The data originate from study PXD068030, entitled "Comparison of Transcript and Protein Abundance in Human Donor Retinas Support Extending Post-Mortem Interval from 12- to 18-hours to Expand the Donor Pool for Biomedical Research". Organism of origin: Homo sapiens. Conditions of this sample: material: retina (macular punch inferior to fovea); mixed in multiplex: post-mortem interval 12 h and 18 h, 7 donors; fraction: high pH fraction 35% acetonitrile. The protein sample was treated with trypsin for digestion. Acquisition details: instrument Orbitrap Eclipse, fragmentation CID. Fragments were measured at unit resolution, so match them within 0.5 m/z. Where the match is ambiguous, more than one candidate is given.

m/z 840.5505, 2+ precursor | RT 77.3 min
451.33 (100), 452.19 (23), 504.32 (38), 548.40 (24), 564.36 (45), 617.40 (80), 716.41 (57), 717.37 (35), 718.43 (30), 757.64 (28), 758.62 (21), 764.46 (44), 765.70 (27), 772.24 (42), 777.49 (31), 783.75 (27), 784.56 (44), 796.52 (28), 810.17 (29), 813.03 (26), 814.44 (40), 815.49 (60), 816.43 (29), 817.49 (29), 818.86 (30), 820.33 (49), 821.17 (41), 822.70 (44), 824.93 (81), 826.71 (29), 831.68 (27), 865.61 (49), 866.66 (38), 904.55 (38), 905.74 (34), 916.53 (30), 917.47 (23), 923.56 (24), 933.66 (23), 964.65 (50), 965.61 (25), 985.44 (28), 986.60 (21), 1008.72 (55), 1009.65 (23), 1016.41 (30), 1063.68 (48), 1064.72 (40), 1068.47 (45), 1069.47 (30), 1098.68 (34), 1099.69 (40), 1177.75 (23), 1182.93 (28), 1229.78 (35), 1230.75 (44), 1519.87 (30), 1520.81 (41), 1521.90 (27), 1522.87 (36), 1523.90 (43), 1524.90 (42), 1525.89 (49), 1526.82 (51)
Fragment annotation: 451.33: y(1); 452.19: y(1)+i; 504.32: b(3); 564.36: y(2); 617.40: b(4); 716.41: b(5); 717.37: b(5)+i; 764.46: y(4); 815.49: b(6); 816.43: b(6)+i; 831.68: parent-H2O^2; 865.61: y(5); 916.53: b(7); 964.65: y(6); 965.61: y(6)+i; 1063.68: y(7); 1064.72: y(7)+i; 1098.68: b(9)-H2O; 1229.78: b(10)
Top candidate: [+304.2071]-AGAIVVTSLIK[+304.2071] - 99%
Monoisotopic mass: 1679.0842 Da
Intensity explained: 35%
Backbone bonds with an ion: 7 of 10
From protein: Glutaminase kidney isoform, mitochondrial (GLS, O94925)
Location: 336-346
Protein's organism: Homo sapiens
Precursor neutral mass: 1679.086 Da
Peptide ends: one end was not made by the enzyme
Order not fixed by the main ion series: A1-A3, S8-L9